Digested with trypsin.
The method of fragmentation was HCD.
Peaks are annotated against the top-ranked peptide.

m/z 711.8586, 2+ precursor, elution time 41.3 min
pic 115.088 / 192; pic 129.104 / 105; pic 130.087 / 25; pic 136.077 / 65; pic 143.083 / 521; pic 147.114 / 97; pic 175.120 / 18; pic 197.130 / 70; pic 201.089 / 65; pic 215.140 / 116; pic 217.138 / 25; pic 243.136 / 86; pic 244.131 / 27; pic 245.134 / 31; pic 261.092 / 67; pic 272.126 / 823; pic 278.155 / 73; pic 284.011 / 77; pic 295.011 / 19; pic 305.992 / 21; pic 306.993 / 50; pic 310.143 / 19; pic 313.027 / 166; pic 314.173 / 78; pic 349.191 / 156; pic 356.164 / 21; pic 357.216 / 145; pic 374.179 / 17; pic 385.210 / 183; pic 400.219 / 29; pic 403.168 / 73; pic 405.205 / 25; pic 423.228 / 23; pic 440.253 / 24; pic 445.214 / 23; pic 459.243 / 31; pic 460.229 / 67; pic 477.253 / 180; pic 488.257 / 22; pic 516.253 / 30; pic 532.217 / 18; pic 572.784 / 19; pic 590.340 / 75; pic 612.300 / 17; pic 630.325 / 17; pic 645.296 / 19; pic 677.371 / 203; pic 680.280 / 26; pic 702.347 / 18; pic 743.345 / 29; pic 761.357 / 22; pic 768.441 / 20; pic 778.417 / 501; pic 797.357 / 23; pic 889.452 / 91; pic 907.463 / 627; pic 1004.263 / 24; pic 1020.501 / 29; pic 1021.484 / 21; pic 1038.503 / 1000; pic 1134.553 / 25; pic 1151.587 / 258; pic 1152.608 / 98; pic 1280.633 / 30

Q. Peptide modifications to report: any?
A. Negative.

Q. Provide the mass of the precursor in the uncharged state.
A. Multiplying (m/z − 1.00728) by 2 gives a neutral mass of 1421.703 Da.

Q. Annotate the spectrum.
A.
147.114,y1 +K
278.155,y2 +M
349.191,y3 +A
477.253,y4 +Q
590.340,y5 +I
677.371,y6 +S
778.417,y7 +T
907.463,y8 +E
1038.503,y9 +M
1151.587,y10 +I
1280.633,y11 +E
143.083,b2 +AA
272.126,b3 +E
385.210,b4 +I
516.253,b5 +M
645.296,b6 +E
129.104,y1-H2O
130.087,y1-NH3
459.243,y4-H2O
460.229,y4-NH3
889.452,y8-H2O
1020.501,y9-H2O
1021.484,y9-NH3
1134.553,y10-NH3
115.088,a2
244.131,a3
357.216,a4
488.257,a5
201.089,internal AE
215.140,internal EI-CO
217.138,internal IM-CO
243.136,internal EI
245.134,internal IM
261.092,internal ME
314.173,internal AEI
356.164,internal EIM-H2O
374.179,internal EIM
400.219,internal SIQA
445.214,internal AEIM

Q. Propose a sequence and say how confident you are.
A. AAEIMETSIQAMK, 99%

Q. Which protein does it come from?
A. Thyroid peroxidase (TPO, P07202), residues 90 to 102.

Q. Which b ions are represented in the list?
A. b2, b3, b4, b5 and b6.